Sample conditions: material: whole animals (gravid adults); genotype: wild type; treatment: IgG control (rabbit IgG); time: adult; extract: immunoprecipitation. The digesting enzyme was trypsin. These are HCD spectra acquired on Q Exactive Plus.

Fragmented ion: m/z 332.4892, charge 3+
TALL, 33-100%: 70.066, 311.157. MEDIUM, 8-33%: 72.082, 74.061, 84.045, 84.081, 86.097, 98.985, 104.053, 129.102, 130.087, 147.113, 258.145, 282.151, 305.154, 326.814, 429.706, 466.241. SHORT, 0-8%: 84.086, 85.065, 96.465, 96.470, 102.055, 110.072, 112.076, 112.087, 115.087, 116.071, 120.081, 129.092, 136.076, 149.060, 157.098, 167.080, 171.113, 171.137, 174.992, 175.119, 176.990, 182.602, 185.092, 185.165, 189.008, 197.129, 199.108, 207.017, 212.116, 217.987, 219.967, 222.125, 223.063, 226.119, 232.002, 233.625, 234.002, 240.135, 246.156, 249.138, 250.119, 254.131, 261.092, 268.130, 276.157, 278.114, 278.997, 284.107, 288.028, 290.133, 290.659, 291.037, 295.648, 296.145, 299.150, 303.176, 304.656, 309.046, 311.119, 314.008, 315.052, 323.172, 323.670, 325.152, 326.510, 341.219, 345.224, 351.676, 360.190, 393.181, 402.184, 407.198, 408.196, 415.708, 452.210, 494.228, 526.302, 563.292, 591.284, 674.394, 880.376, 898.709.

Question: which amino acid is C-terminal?
Lysine [K].

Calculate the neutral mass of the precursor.
994.446 Da, the result of (m/z minus 1.00728) times 3.

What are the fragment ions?
147.113: y1, 74.061: y1(2+), 276.157: y2, 407.198: y3, 494.228: y4, 591.284: y5, 296.145: y5(2+), 360.190: y6(2+), 129.102: y1-18, 130.087: y1-17, 258.145: y2-18, 351.676: y6-17(2+), 415.708: y7-18(2+), 311.157: p-64(3+), 326.814: p-17(3+), 70.066: imm(P), 84.045: imm(E-18), 84.081: imm(K-17), 102.055: imm(E), 104.053: imm(M)

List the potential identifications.
- M(ox)EKPSMEK	near certain, 99%

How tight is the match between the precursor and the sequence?
We calculate m/z 332.4894, so the error is -0.6 ppm.